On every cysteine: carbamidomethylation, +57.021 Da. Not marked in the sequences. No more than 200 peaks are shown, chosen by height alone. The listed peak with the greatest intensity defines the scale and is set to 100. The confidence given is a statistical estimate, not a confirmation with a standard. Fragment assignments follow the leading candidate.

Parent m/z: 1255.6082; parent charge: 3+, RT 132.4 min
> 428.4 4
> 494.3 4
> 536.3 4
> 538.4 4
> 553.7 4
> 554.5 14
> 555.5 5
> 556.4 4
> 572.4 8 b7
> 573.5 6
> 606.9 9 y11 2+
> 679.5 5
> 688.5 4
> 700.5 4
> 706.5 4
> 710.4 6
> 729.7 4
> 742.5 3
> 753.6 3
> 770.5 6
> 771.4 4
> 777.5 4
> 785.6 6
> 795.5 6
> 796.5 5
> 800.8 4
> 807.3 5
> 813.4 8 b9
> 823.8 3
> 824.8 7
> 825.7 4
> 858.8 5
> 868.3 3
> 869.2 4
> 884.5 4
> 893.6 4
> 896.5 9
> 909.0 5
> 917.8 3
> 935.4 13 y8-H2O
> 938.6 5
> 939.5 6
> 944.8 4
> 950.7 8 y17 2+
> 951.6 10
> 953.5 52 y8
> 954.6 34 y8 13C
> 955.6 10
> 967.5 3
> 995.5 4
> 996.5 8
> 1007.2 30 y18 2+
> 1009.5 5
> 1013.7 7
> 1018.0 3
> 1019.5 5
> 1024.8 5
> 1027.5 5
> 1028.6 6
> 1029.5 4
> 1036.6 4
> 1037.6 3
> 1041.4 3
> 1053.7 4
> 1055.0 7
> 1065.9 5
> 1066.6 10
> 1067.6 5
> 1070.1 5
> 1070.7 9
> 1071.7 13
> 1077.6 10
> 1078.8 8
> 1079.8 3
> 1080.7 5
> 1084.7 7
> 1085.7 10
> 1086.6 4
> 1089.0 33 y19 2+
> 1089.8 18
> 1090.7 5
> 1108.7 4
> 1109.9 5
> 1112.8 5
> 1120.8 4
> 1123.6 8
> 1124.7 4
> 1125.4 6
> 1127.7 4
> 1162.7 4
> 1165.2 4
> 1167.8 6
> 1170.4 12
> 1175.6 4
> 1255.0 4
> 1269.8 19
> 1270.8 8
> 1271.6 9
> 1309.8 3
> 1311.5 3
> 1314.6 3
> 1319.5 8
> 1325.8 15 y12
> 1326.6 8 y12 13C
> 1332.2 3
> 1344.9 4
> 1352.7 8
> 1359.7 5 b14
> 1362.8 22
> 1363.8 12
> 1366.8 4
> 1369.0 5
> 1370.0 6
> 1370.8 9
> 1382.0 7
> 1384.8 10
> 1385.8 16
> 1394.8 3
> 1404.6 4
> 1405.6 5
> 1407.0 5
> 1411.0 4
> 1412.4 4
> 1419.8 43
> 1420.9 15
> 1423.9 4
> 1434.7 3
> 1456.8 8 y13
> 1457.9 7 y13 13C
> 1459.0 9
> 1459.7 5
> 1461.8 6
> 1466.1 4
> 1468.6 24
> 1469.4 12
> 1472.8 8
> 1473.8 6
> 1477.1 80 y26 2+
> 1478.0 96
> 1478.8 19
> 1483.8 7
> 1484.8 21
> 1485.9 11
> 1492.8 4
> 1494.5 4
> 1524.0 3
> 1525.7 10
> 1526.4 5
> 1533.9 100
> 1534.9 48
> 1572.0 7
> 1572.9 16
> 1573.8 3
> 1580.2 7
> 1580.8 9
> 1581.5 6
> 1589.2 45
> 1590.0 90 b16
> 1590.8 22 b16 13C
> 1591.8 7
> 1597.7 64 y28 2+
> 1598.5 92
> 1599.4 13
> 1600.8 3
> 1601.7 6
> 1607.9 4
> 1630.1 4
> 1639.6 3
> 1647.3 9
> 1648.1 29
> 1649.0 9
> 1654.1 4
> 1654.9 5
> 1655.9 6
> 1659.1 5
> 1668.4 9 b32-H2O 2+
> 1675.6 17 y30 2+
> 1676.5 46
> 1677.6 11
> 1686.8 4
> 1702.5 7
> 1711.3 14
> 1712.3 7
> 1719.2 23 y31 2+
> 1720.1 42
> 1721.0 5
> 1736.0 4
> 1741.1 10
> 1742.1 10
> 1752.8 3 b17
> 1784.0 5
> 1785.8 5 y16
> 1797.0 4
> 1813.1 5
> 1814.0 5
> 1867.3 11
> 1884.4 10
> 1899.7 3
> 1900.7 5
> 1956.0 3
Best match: GSLASGVQIDNSETMVYINTDLMLAGMPSELDHQK
How sure: probable, 90%
Molecular formula: C159H258N42O57S3 | Precursor error: +7.6 ppm | Intensity explained: 25%

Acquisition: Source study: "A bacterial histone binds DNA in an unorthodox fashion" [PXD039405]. Cleaved with trypsin. The data were collected using CID fragmentation. MS2 resolution: low (0.5 m/z tolerance).